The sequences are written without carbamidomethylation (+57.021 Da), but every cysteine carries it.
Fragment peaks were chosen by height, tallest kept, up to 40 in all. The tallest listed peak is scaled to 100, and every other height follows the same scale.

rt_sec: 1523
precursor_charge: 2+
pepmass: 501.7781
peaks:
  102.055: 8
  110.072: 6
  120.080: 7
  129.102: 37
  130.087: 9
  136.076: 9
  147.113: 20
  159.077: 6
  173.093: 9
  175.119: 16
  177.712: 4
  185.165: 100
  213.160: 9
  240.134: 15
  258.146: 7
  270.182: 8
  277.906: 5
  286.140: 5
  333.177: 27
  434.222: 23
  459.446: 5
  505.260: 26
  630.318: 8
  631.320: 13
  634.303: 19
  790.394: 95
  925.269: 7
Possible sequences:
1. VIGVEATGEK (very strong, 99%)
Modifications: none; Elemental formula: C43H75N11O16; Calculated mass: 1001.5393 Da; Error: +2.3 ppm; Explained intensity: 81%; Order taken from the database: V1-I2, G8-E9
Assignments: 147.113 [y1]; 333.177 [y3]; 434.222 [y4]; 505.260 [y5]; 634.303 [y6]; 790.394 [y8]; 213.160 [b2]; 270.182 [b3]; 129.102 [y1-H2O]; 130.087 [y1-NH3]; 258.146 [y2-H2O]; 185.165 [a2]; 159.077 [int. TG]; 173.093 [int. AT]; 286.140 [int. GVE]; 102.055 [immonium E]

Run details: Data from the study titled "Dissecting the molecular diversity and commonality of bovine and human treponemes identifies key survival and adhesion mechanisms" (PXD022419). Sample details: organism: Treponema pedis; material: cell pellet. Cleavage enzyme: trypsin. Run on Q Exactive.